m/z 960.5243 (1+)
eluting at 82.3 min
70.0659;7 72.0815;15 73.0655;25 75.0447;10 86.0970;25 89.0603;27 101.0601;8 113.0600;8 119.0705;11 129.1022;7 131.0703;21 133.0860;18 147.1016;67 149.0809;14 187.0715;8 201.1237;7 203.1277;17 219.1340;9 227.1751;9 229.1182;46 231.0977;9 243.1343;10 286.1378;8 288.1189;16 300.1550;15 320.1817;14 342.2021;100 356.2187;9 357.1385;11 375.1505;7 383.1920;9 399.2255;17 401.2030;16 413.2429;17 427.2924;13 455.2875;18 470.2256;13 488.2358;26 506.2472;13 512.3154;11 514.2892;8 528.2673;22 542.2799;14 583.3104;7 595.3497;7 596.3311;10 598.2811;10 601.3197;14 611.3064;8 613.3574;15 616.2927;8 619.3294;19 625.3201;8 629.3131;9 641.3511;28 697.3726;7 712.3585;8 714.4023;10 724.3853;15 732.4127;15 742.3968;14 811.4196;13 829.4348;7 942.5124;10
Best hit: VELLGETSI, 0.99
Formula: C42H73N9O16
Monoisotopic mass: 959.5175 Da
Intensity explained: 56%
Bond coverage: 6 of 8
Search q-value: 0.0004
Protein match: DNA damage-binding protein 1 (DDB1, Q16531)
Protein's organism: Homo sapiens
Residues the ladder does not order: V1-E2, G5-E6
Peak identities: 219.1340 = y2, 320.1817 = y3, 506.2472 = y5, 619.3294 = y6, 732.4127 = y7, 229.1182 = b2, 342.2021 = b3, 455.2875 = b4, 641.3511 = b6, 742.3968 = b7, 829.4348 = b8, 488.2358 = y5-H2O, 601.3197 = y6-H2O, 714.4023 = y7-H2O, 724.3853 = b7-H2O, 811.4196 = b8-H2O, 201.1237 = a2, 427.2924 = a4, 613.3574 = a6, 942.5124 = p-H2O, 187.0715 = int. GE, 227.1751 = int. LL, 231.0977 = int. ET, 243.1343 = int. EL, 288.1189 = int. GET, 300.1550 = int. LGE, 356.2187 = int. ELL, 375.1505 = int. GETS, 401.2030 = int. LGET, 413.2429 = int. ELLG, 72.0815 = V immonium, 86.0970 = L/I immonium

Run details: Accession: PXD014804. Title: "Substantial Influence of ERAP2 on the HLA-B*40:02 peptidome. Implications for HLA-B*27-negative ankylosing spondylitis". The sample analysed here came from Homo sapiens. The sample: strain: HMy2.C1R transfected with HLA-B*40:02; material: B lymphoblastoid cells; extract: HLA class I-bound peptides (W6/32 immunoaffinity, acid elution). Enzyme: none (no digestion step). Mass spectrometer: Q Exactive. Fragmentation method: HCD.